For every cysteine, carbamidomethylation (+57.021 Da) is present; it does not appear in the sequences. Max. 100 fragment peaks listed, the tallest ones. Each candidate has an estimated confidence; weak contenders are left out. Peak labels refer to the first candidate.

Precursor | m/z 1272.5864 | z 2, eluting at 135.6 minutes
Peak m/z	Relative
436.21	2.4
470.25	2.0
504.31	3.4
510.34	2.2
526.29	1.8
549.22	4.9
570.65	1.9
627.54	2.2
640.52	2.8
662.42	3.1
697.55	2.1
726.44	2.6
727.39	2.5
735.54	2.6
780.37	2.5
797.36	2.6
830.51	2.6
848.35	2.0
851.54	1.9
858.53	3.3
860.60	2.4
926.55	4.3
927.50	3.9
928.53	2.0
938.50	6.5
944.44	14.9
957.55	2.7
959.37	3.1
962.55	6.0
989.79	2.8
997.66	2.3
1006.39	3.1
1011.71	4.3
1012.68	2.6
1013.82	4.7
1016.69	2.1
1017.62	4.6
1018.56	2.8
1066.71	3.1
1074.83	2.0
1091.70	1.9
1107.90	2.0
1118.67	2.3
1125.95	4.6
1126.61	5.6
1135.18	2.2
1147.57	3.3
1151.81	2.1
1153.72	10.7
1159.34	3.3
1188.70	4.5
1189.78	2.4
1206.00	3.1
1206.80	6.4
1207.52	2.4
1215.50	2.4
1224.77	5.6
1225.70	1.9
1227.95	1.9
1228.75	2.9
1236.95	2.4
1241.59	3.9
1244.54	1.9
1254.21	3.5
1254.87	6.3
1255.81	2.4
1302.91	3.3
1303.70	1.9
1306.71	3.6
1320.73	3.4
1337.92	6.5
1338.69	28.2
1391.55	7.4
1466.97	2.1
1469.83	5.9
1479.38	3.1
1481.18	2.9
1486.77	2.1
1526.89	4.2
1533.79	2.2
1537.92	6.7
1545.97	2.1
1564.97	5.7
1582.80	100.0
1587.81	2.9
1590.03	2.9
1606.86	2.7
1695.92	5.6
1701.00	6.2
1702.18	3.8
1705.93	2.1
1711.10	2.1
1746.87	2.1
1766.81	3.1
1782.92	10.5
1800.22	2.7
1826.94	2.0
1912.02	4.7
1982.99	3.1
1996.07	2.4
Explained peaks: y3 at 436.21, y4 at 549.22, y5 at 662.42, y8 at 1011.71, y9 at 1126.61, y10 at 1241.59, y11 at 1338.69, y13 at 1582.80, y14 at 1695.92, y15 at 1782.92, y16 at 1912.02, y17 at 1982.99, y20²⁺ at 1135.18, b9 at 962.55, b11 at 1206.80, b12 at 1303.70, b14 at 1533.79, b18 at 1996.07, y11-H2O at 1320.73, b9-H2O at 944.44, b11-H2O at 1188.70, y8 iso1 at 1012.68, b11-H2O iso1 at 1189.78
Interpretation: FQQGTAESLPFPDDSFDIITCR - 99%
PTMs: only the fixed ones
Calculated mass: 2543.1639 Da
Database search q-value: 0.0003
Protein match: Uncharacterized methyltransferase YcgJ (ycgJ, O31474)
Residues: 89-110
Species: Bacillus subtilis
Neutral mass: 2543.158 Da
Residues the ladder does not order: F1-Q2, Q3-T5, P10-F11, S15-D17, T20-R22

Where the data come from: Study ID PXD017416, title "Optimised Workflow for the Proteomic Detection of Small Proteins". Sample origin: Bacillus subtilis subsp. subtilis str. 168. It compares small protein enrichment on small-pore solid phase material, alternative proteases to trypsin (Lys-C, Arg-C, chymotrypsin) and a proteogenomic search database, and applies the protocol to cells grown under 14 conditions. Sample conditions: strain: 168 trp+; material: cells; extract: trypsin digest; method: LTQ Orbitrap Elite, CID. The digestion used trypsin. Fragmentation mode: CID. Expect fragment mass errors of up to 0.5 m/z.